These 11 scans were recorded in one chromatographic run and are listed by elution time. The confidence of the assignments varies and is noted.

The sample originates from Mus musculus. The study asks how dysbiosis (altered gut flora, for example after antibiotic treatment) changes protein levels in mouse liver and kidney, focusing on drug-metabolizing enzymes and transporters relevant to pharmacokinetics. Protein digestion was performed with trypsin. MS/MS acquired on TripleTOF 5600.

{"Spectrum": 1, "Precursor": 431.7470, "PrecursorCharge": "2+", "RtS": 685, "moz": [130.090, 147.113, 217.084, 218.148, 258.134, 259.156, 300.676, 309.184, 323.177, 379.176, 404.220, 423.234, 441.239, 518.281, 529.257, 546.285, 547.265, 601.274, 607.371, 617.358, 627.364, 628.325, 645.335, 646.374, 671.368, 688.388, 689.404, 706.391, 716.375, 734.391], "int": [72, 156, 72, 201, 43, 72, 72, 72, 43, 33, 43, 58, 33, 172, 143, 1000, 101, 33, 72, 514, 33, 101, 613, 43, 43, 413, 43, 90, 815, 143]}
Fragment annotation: 147.11 y1; 218.15 y2; 323.18 b5²⁺; 423.23 precursor-NH3²⁺; 518.28 a4; 529.26 b4-NH3; 546.29 b4; 628.33 b5-NH3; 645.34 b5; 688.39 a6; 706.39 y6; 716.38 b6
Sequence: RFQNVAK (confidence 60%)

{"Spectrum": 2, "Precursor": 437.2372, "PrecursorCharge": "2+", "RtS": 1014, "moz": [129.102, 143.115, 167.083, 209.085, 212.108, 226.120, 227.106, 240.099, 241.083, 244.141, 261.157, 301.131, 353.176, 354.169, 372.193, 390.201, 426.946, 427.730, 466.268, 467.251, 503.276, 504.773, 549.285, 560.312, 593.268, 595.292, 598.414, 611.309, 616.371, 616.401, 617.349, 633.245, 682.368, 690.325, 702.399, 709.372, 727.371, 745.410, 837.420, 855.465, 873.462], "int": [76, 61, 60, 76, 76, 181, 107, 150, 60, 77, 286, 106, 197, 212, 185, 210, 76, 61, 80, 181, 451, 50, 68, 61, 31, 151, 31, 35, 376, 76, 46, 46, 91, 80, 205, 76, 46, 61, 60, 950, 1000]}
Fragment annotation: 129.10 y1-H2O; 240.10 b2-H2O; 241.08 b2-NH3; 261.16 y2; 353.18 b3-H2O; 354.17 b3-NH3; 372.19 y3-H2O; 390.20 y3; 466.27 b4-H2O; 467.25 b4-NH3; 503.28 y4; 616.37 y5; 727.37 b6; 745.41 y6
Sequence: QEILENK (confidence 98%)
Species: Mus musculus

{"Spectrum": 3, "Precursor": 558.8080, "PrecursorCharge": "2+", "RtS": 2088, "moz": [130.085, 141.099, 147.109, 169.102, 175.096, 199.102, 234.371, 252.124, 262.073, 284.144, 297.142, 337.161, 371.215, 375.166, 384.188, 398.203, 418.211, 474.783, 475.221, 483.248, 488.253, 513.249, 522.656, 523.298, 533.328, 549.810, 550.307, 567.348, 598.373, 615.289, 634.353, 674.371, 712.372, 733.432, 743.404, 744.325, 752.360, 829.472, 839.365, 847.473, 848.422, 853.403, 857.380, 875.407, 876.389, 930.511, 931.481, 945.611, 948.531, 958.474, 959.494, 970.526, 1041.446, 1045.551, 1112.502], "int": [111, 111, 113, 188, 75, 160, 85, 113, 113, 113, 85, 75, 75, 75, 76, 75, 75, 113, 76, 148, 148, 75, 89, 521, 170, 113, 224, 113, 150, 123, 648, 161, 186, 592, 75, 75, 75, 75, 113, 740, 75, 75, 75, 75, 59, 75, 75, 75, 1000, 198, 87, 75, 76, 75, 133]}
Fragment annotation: 130.09 y1-NH3; 384.19 b4; 483.25 b5; 488.25 TC(cam)IL internal; 523.30 y9²⁺; 549.81 precursor-H2O²⁺; 634.35 y5; 733.43 y6; 744.33 b7; 829.47 y7-H2O; 847.47 y7; 930.51 y8-H2O; 931.48 y8-NH3; 948.53 y8; 1045.55 y9
Sequence: APTNVTC(cam)ILK (confidence 99%)
Species: Mus musculus

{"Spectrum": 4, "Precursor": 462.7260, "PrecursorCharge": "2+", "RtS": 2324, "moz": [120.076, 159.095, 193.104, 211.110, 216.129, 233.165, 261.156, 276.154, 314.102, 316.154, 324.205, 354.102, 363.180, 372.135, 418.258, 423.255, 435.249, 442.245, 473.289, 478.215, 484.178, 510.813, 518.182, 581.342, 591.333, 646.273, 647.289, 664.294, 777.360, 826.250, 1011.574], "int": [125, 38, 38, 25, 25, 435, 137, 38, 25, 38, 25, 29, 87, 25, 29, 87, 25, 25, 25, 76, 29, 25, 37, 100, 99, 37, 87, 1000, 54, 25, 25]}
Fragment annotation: -
Sequence: unassigned

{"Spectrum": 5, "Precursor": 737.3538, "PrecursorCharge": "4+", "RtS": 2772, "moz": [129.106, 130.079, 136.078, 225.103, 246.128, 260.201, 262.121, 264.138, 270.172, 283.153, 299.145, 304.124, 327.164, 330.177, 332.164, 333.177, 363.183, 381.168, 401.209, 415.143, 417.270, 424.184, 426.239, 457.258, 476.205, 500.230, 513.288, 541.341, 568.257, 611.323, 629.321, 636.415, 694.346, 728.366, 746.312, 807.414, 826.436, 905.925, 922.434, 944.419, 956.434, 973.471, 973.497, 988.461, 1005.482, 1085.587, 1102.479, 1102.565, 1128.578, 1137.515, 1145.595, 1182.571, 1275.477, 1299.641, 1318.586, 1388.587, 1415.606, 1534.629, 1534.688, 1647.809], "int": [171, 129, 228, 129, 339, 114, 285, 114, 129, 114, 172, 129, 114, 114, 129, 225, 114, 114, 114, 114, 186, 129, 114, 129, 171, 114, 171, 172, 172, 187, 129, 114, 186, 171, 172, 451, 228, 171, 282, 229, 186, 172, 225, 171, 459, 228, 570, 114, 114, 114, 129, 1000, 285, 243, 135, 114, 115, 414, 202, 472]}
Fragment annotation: 136.08 Y immonium; 260.20 y2; 327.16 y5²⁺; 826.44 b8; 905.93 y15²⁺; 973.50 b9; 988.46 y8-NH3; 1005.48 y8; 1299.64 b11; 1318.59 y11; 1415.61 y12-H2O; 1534.69 y13
Sequence: KSPSIQGQFYYITDDTPHQSYDDLK (confidence 90%)

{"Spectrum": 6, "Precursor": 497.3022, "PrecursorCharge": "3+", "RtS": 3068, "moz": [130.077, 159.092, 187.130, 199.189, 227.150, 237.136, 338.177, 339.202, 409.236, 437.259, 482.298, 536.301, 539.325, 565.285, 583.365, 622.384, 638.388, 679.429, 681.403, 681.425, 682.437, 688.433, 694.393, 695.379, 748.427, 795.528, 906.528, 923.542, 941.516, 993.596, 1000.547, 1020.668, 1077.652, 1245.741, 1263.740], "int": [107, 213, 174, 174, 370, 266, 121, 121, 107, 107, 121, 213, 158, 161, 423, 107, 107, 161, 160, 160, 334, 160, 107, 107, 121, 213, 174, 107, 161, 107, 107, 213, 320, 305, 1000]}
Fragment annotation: 159.09 W immonium; 437.26 VTVH internal; 539.33 y10²⁺; 583.37 y5; 682.44 y6; 695.38 b6; 795.53 y7; 906.53 y8-NH3; 1077.65 y10; 1245.74 y11-H2O; 1263.74 y11
Sequence: ILWGPQLVTVHVK (confidence 90%)
Species: Mus musculus

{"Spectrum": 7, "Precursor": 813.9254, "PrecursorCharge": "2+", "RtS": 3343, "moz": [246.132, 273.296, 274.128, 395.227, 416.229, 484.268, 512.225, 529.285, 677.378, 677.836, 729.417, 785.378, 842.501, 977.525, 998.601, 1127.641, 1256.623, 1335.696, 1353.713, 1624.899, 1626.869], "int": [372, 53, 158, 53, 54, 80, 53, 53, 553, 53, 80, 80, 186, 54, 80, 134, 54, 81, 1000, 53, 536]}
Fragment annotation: 246.13 a2; 274.13 b2; 677.38 y13²⁺; 729.42 y7; 842.50 y8; 998.60 y10; 1127.64 y11; 1335.70 y13-H2O; 1353.71 y13
Sequence: C(cam)IPEEGVLTVLGPDK (confidence 90%)
Species: Mus musculus

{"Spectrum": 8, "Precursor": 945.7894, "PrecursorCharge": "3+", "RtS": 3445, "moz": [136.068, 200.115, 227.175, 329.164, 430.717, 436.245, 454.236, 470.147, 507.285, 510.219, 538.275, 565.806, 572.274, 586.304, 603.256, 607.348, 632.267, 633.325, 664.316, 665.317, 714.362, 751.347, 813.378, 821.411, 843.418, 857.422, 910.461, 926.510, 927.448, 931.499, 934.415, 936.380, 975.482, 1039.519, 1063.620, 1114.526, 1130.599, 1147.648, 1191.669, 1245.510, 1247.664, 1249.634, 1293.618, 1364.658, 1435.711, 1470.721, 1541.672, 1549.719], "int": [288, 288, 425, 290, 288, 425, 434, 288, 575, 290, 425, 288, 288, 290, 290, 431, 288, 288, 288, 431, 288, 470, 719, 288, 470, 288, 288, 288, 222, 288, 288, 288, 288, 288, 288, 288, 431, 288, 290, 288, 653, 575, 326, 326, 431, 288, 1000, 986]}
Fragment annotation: -
Sequence: no confident match

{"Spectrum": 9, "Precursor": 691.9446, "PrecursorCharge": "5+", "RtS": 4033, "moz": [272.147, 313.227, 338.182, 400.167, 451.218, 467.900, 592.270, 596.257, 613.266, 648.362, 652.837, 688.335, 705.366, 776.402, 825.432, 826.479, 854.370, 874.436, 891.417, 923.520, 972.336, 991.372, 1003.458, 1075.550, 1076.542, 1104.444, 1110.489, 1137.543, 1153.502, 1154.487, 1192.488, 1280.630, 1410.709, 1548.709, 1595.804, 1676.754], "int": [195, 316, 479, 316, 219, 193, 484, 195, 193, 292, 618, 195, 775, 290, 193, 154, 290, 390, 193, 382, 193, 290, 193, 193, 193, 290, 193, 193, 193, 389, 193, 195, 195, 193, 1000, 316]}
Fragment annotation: 338.18 b3; 592.27 y4-NH3; 596.26 b10²⁺; 688.34 precursor-H2O⁵⁺; 891.42 y7-NH3; 1075.55 y9-NH3; 1076.54 y19²⁺; 1280.63 y11; 1548.71 b13; 1595.80 y14; 1676.75 b14
Sequence: SLHFDPQDHNLPFQAISVEGMAIALDYDRR (confidence 60%)

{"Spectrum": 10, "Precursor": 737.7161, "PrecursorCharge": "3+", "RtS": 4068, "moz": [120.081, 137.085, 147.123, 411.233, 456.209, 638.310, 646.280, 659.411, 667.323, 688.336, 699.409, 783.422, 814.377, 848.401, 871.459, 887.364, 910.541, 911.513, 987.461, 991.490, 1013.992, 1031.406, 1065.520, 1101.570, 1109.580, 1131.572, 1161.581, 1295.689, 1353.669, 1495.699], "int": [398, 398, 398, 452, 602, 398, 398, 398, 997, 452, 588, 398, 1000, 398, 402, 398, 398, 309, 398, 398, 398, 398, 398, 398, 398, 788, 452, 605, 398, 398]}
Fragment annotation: -
Sequence: not identified

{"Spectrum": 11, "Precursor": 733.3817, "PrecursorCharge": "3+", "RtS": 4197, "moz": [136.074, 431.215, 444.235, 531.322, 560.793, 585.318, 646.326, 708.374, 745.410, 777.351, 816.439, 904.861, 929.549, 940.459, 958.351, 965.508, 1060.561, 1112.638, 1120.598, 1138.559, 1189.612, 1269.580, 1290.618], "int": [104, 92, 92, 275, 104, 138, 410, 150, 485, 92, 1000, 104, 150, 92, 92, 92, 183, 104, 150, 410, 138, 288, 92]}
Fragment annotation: 431.22 SLTE internal; 560.79 b11-H2O²⁺; 646.33 y5; 708.37 b7; 745.41 y6; 816.44 y7; 1060.56 y9; 1138.56 b11; 1189.61 y10
Sequence: VVHDSGLSLTEMIAVDWIGR (confidence 90%)
Species: Mus musculus